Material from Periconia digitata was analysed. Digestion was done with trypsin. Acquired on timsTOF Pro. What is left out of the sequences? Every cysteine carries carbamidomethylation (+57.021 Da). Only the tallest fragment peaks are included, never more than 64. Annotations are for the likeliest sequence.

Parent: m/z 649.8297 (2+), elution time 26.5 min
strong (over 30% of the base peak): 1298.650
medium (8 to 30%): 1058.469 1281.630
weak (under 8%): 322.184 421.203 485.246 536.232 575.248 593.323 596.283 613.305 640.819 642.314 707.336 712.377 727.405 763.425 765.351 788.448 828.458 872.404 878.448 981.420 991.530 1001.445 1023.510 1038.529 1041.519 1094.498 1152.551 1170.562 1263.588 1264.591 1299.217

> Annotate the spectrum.
- 593.323: y5
- 763.425: y7 +GI
- 878.448: y8 +D
- 1041.519: y9 +Y
- 1170.562: y10 +E
- 421.203: b3 +KEY
- 536.232: b4 +D
- 1152.551: b10
- 1023.510: y9-H2O
- 575.248: b5-H2O
- 640.819: prec-H2O++
- 1298.650: prec

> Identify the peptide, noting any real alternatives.
KEYDGIFEGLK
Confidence: 0.99

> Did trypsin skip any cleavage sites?
1 missed: after K1.

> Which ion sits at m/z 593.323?
m/z 593.323 represents y5, namely the last 5 residues (FEGLK), charge 1+.